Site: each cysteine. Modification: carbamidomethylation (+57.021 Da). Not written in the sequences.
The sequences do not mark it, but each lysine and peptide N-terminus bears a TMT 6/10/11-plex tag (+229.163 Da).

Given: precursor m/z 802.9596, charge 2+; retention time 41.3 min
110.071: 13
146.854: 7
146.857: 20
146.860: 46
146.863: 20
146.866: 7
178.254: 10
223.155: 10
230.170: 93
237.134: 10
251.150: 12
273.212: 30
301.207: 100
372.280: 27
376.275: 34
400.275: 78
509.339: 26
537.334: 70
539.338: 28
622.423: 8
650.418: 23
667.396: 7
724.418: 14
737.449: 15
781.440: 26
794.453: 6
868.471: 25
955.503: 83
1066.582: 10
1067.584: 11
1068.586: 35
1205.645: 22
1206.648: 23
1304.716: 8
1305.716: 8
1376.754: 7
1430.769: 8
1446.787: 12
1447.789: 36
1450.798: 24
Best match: AVHLSSGGQYK - high, 99%
PTMs: only the fixed ones; Precursor error: -2.6 ppm; Backbone bonds with an ion: 10 of 10; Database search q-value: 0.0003; Organism: Bos taurus; Order not fixed by the main ion series: none
Fragment ions:
110.071: 13 <immonium H>
146.854: 7 <unassigned>
146.857: 20 <unassigned>
146.860: 46 <unassigned>
146.863: 20 <unassigned>
146.866: 7 <unassigned>
178.254: 10 <unassigned>
223.155: 10 <int. HL-CO>
230.170: 93 <cleaved tag>
237.134: 10 <int. VH>
251.150: 12 <int. HL>
273.212: 30 <a1>
301.207: 100 <b1>
372.280: 27 <a2>
376.275: 34 <y1>
400.275: 78 <b2>
509.339: 26 <a3>
537.334: 70 <b3>
539.338: 28 <y2>
622.423: 8 <a4>
650.418: 23 <b4>
667.396: 7 <y3>
724.418: 14 <y4>
737.449: 15 <b5>
781.440: 26 <y5>
794.453: 6 <prec-NH3^2+>
868.471: 25 <y6>
955.503: 83 <y7>
1066.582: 10 <b9>
1067.584: 11 <b9 iso1>
1068.586: 35 <y8>
1205.645: 22 <y9>
1206.648: 23 <y9 iso1>
1304.716: 8 <y10>
1305.716: 8 <y10 iso1>
1376.754: 7 <unassigned>
1430.769: 8 <unassigned>
1446.787: 12 <unassigned>
1447.789: 36 <unassigned>
1450.798: 24 <unassigned>

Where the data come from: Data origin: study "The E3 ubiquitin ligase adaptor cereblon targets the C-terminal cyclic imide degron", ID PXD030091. The study's record names Homo sapiens and Bos taurus. The study maps C-terminal cyclic imide post-translational modifications in proteins and tests whether the E3 ligase adaptor cereblon recognises them as degrons. Proteomes of tissues (red blood cells, bovine lens) and human cell lines were profiled by TMT-labelled quantitative proteomics to see how cereblon regulates these modifications globally. Conditions of this sample: material: eye lens; extract: tryptic peptides, high-pH reversed-phase fraction; fraction: 4. The peptides result from digestion with trypsin. Spectra were recorded on Orbitrap Fusion Lumos using HCD fragmentation.